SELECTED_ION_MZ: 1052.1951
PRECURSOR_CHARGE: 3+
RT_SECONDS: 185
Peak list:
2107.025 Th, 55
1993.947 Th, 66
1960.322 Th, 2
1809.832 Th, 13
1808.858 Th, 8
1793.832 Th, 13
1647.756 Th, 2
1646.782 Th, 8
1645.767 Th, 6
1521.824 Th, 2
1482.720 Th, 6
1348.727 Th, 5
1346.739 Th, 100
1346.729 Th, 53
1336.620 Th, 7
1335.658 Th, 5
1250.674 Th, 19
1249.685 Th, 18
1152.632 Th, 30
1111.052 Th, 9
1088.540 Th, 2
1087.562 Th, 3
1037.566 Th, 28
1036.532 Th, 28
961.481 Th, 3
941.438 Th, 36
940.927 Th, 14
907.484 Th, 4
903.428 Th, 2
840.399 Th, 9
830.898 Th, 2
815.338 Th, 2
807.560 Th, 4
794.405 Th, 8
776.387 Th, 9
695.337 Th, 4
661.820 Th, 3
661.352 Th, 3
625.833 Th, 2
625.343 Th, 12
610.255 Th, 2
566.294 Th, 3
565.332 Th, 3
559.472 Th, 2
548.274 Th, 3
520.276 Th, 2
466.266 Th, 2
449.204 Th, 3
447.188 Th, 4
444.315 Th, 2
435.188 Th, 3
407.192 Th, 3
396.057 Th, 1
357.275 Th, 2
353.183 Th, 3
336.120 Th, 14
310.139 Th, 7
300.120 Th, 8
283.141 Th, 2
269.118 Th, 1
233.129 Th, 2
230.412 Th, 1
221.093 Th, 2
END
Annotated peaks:
  444.315 y4
  1152.632 y10
  1249.685 y11
  625.343 y11(2+)
  1346.739 y12
  695.337 b6
  794.405 b7
  907.484 b8
  1036.532 b9
  1335.658 b12
  1482.720 b13
  1645.767 b14
  1808.858 b15
  776.387 b7-H2O
  300.120 int. PSD
  310.139 int. PPN[Deamidated]
  447.188 int. PSDF
  610.255 int. PSDFY
  1646.782 b14 iso1
Candidate: IEEVHSVLEPSDFYYPPN[Deamidated]GLFFEIALK 65%
Observed mass: 3153.563 Da

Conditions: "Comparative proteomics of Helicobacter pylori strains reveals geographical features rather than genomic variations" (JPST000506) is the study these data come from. Proteolysis was carried out with trypsin.